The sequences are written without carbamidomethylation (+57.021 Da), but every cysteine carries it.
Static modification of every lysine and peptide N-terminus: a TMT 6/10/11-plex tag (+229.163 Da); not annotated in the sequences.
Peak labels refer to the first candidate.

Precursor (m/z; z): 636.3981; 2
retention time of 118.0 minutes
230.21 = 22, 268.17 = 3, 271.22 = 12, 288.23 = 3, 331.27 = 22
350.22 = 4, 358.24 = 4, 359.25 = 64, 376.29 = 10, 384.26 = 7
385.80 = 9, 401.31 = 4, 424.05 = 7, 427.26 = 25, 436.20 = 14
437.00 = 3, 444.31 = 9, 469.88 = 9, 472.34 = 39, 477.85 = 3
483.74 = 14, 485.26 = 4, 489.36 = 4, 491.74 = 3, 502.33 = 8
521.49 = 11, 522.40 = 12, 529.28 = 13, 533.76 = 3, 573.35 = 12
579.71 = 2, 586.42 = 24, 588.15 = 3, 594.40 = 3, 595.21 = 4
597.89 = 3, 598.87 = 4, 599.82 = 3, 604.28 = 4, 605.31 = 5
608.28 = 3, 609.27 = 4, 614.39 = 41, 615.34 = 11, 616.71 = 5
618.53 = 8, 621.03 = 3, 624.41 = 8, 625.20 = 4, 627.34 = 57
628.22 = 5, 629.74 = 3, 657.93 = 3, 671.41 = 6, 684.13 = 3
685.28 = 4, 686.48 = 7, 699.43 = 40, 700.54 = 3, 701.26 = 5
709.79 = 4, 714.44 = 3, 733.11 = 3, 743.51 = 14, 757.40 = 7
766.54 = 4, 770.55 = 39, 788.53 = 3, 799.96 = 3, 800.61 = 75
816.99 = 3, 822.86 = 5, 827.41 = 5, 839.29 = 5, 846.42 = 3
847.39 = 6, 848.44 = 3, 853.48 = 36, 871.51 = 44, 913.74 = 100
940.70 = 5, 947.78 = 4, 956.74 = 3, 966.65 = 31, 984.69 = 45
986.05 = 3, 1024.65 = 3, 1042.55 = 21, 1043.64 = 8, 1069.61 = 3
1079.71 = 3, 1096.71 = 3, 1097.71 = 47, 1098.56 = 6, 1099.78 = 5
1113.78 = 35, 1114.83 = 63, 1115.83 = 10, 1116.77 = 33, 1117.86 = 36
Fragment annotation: y(2)-NH3 271.22, y(2) 288.23, a(1) 331.27, b(1) 359.25, y(3)-NH3 384.26, y(3) 401.31, a(2) 444.31, b(2) 472.34, y(4) 502.33, b(3) 529.28, y(5) 573.35, b(4) 586.42, precursor-H2O 2+ 627.34, y(6) 686.48, b(5) 699.43, b(5) M+1 700.54, y(7) 743.51, b(6) 770.55, y(8) 800.61, b(7) 871.51, y(9) 913.74, b(8)-H2O 966.65, b(8) 984.69, b(9)-H2O 1079.71, b(9) 1097.71, b(9) M+1 1098.56
Peptide call: ELGGLATLIR (99%)
Mods: only the fixed ones
Elemental formula: C54[13C]4H103N14[15N]O16
Theoretical neutral mass: 1270.7812 Da
Explained intensity: 53%
Bond coverage: 9 of 9
Protein: Vacuolar protein 8 (PAPYR_4553, A0ABQ8UMI9)
Organism: Paratrimastix pyriformis
Order taken from the database: none

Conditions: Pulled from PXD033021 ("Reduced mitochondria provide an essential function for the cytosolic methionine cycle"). The sample was taken from Paratrimastix pyriformis. Conditions of this sample: material: cells; tmt channels: differential centrifugation subcellular fractions (LOPIT). Peptides were generated by digestion with trypsin. Instrument and fragmentation method: Orbitrap Fusion, CID. MS2 resolution: low (0.5 m/z tolerance).